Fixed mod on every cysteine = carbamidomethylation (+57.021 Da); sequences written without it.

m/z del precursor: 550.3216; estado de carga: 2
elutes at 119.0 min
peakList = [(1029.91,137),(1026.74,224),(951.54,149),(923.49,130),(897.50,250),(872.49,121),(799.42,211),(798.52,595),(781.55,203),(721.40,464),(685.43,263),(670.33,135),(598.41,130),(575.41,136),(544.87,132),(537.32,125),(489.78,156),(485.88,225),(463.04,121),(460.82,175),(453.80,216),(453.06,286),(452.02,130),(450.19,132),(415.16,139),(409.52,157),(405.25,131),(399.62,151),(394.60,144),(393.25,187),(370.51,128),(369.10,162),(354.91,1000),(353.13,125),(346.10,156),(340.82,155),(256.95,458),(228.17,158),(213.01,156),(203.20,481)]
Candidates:
- NIVTEQLVAL [low]
Fragment matches: 203.20 = y2, 872.49 = y8, 228.17 = b2, 685.43 = b6, 798.52 = b7, 897.50 = b8, 781.55 = b7-NH3, 951.54 = b9-NH3, 799.42 = b7 isotope

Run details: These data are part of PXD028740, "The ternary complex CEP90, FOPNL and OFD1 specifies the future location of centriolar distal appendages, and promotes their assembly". This one is from Homo sapiens. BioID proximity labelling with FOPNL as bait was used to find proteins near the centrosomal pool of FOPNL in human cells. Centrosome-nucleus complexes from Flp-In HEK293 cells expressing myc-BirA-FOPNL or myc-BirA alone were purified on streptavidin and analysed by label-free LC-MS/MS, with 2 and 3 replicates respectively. Digested with trypsin. Run on Orbitrap Fusion, fragmented with CID. Fragment masses are of low resolution, good to about 0.5 m/z.